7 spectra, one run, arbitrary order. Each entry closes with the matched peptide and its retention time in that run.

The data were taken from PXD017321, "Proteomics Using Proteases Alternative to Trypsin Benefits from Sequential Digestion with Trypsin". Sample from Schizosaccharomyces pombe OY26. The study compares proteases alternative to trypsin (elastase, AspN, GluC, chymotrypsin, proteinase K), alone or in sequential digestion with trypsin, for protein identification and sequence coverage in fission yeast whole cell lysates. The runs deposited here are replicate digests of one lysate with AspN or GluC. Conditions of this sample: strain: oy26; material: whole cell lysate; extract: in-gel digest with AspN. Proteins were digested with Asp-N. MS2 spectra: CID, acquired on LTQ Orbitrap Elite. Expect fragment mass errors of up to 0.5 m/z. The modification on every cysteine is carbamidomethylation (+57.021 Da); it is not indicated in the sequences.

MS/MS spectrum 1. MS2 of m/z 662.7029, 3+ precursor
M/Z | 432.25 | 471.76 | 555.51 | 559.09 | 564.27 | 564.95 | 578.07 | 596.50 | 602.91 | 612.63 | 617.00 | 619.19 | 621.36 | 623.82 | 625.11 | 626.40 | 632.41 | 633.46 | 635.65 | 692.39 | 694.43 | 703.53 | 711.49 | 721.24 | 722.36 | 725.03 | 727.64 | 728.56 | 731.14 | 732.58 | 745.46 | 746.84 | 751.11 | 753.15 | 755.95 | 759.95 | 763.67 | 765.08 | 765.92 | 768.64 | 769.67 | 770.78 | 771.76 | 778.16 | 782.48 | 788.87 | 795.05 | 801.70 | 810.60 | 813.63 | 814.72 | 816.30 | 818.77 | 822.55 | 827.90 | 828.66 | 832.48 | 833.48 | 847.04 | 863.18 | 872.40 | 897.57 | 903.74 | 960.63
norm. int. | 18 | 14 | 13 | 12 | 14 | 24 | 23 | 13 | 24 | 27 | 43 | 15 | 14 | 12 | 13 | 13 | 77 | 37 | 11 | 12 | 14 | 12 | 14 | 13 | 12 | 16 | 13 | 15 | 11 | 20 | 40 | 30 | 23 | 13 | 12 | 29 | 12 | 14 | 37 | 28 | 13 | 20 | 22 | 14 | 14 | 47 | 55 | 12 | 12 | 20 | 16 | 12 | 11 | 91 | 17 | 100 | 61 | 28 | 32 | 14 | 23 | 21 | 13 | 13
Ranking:
* DKVKALLEEQSITVHLY (0.99)
Peak identities:
y3 +HLY: 432.25
y5 +TV: 632.41
y6 +I: 745.46
y7 +S: 832.48
y8 +Q: 960.63
y14^2: 822.55
b8: 897.57
b10^2 +EQ: 578.07
b11^2 +S: 621.36
b13^2 +IT: 728.56
b14^2 +V: 778.16
y5 M+1: 633.46
y7 M+1: 833.48
Eluted at 88.2 min

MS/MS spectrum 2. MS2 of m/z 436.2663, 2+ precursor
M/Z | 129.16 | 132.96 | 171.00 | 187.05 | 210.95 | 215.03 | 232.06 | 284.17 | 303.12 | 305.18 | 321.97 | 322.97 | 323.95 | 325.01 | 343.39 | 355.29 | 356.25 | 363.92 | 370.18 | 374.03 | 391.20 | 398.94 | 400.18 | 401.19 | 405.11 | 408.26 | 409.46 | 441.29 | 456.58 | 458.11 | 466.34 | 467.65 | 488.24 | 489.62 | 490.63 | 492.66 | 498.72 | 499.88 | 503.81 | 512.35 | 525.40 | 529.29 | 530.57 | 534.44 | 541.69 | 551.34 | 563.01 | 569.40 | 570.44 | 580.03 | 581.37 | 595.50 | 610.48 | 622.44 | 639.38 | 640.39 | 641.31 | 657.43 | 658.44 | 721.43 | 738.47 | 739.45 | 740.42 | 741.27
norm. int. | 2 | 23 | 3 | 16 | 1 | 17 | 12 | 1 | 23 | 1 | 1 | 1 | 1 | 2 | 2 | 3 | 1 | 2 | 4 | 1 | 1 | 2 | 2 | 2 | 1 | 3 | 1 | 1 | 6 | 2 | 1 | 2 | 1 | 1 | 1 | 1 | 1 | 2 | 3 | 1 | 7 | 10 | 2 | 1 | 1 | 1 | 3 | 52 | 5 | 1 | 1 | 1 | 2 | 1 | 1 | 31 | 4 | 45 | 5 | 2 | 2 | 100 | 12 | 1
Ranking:
* DVKLLAVN (0.99)
Peak identities:
y1 +N: 132.96
y2 +V: 232.06
y3 +A: 303.12
y5 +LL: 529.29
y6 +K: 657.43
b2 +DV: 215.03
b5 +KLL: 569.40
b6 +A: 640.39
b7 +V: 739.45
b7-H2O: 721.43
a2: 187.05
b5 M+1: 570.44
b6 M+1: 641.31
y6 M+1: 658.44
b7 M+1: 740.42
Eluted at 78.8 min

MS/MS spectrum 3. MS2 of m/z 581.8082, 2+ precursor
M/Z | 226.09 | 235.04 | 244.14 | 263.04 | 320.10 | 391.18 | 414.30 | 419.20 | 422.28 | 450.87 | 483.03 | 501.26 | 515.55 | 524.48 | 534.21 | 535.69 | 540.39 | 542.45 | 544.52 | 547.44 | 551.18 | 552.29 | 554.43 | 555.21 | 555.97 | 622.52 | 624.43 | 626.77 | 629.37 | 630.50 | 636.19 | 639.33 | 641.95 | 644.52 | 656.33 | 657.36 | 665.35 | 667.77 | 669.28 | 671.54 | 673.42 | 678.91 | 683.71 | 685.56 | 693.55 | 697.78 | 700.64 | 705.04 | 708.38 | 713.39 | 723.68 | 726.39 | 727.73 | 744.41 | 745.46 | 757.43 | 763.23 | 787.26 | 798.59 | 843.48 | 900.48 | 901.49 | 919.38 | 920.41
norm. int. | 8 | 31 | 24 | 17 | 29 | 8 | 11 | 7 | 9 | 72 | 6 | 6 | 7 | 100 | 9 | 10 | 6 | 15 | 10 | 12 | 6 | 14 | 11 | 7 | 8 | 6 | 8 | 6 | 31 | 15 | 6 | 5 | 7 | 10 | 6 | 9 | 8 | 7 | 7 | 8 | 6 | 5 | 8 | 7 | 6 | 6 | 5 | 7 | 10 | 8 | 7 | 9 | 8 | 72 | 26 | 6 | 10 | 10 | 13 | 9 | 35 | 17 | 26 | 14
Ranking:
* DFGVDSKGLPK (0.99)
Peak identities:
y2 +PK: 244.14
y4 +GL: 414.30
y5 +K: 542.45
y6 +S: 629.37
y7 +D: 744.41
y8 +V: 843.48
y8^2: 422.28
y9 +G: 900.48
y9^2: 450.87
y10^2 +F: 524.48
b2 +DF: 263.04
b3 +G: 320.10
b4 +V: 419.20
b5 +D: 534.21
b9: 919.38
y2-H2O: 226.09
y7-H2O: 726.39
a2: 235.04
a4: 391.18
y6 M+1: 630.50
y7 M+1: 745.46
y9 M+1: 901.49
b9 M+1: 920.41
Eluted at 61.6 min

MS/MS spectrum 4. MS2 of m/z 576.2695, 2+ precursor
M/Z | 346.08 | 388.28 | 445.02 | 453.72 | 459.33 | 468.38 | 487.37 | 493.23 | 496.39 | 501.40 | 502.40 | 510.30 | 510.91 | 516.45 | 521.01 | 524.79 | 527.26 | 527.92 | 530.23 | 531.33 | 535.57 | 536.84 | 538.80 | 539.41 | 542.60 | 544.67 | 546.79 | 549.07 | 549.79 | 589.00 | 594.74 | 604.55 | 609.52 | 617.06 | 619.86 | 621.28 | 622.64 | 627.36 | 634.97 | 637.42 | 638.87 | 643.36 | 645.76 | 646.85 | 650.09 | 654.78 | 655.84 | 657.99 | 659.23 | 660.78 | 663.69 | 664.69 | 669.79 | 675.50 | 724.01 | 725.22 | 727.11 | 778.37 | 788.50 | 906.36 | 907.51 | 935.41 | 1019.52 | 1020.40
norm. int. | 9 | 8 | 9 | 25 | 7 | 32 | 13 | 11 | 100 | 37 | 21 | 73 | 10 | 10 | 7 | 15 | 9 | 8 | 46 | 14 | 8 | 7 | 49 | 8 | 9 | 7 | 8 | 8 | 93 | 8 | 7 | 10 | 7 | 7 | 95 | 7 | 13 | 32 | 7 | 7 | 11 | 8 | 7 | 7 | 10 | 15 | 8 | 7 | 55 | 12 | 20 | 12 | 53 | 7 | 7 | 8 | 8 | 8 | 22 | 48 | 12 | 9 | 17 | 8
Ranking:
* DTFEERQIGG (0.99)
Peak identities:
y5: 530.23
y6 +E: 659.23
y7 +E: 788.50
y8 +F: 935.41
y8^2: 468.38
b4: 493.23
b6 +ER: 778.37
b7 +Q: 906.36
b8 +I: 1019.52
b9^2 +G: 538.80
b3-H2O: 346.08
y5 M+1: 531.33
b7 M+1: 907.51
b8 M+1: 1020.40
Eluted at 60.0 min

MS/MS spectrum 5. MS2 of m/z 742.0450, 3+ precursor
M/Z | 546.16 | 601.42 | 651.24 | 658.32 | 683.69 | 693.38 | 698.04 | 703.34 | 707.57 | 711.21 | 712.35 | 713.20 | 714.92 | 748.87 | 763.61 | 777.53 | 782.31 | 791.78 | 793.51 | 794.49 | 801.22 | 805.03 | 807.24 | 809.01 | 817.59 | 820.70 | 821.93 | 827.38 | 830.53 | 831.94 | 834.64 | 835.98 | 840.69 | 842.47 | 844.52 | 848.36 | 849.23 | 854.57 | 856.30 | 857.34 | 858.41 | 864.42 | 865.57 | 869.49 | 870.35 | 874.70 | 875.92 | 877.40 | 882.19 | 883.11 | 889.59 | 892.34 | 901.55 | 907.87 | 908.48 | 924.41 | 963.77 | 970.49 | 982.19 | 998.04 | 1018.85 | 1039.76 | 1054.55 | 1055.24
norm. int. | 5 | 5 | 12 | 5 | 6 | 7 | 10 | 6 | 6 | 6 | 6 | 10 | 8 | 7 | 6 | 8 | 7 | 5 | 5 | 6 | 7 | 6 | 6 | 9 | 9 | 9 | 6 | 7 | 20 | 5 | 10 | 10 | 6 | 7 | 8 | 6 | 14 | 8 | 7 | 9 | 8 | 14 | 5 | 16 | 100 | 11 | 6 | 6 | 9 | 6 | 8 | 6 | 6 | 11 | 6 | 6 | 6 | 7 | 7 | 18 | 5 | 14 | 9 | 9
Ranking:
* DLQGLQFSALKVPVYSTDDAG (0.99)
Peak identities:
y8: 827.38
y20^2: 1055.24
b8: 889.59
b12^2: 651.24
b15^2 +PVY: 830.53
b19^2: 1039.76
Eluted at 118.8 min

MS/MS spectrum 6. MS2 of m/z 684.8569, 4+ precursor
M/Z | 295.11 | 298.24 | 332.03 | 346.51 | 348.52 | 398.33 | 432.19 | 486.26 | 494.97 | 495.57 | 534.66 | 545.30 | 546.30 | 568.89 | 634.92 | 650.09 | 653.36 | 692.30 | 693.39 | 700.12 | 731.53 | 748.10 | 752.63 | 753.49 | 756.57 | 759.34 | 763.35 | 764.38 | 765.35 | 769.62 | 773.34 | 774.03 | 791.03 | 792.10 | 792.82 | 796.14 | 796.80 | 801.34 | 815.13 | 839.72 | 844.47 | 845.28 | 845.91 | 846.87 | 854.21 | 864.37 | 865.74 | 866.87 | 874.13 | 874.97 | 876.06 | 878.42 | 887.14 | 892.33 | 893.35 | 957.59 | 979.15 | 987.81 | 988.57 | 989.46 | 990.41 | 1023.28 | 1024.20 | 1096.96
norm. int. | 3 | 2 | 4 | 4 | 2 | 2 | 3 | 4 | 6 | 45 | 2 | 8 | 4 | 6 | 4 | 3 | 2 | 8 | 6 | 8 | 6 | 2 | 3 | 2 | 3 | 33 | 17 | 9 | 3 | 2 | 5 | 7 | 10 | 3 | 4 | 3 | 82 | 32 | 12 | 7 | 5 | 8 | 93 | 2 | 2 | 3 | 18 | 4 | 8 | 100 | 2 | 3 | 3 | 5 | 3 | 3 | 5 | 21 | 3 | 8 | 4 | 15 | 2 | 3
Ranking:
* DSFLDNVIKAIREVFPEAFIHFE (0.99)
Peak identities:
y2 +FE: 295.11
y3 +H: 432.19
y4 +I: 545.30
y6 +AF: 763.35
y7 +E: 892.33
y8 +P: 989.46
y20^3: 796.80
y21^3 +F: 845.91
b14^2: 801.34
b15^2 +F: 874.97
b17^2 +PE: 987.81
b21^3: 815.13
b7-H2O: 773.34
b15-H2O^2: 865.74
y8^2 or b13-H2O^3: 495.57
y5 or b6: 692.30
y17^2 or b18^2: 1023.28
y4 M+1: 546.30
y6 M+1: 764.38
y7 M+1: 893.35
y8 M+1: 990.41
Eluted at 133.7 min

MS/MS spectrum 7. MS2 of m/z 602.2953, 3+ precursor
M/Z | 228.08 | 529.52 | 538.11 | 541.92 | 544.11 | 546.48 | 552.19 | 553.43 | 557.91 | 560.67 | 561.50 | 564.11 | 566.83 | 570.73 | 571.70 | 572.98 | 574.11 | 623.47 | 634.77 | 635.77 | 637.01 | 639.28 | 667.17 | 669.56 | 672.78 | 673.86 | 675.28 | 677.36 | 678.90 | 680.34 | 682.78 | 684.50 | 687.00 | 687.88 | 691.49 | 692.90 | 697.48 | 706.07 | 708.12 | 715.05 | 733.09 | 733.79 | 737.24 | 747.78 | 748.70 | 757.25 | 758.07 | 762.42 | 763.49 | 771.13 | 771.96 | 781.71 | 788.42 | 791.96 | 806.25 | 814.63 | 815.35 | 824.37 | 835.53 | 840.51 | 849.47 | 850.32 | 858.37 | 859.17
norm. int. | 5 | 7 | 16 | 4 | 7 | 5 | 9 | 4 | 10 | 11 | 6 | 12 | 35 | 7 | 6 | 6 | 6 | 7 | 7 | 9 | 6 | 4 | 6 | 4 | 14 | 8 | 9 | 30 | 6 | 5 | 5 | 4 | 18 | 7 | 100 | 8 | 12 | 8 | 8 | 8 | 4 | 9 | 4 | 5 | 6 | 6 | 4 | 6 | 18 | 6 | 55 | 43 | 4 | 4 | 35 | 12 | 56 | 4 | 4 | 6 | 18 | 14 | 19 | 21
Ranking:
* DKFAKMFIERGSMSSA (0.99)
Peak identities:
y8: 824.37
y12^2: 672.78
y13^2 +A: 708.12
y14^2 +F: 781.71
y15^3 +K: 564.11
b12^2: 706.07
b14^2 +MS: 815.35
b15^2 +S: 858.37
b15-H2O^2: 849.47
Eluted at 68.3 min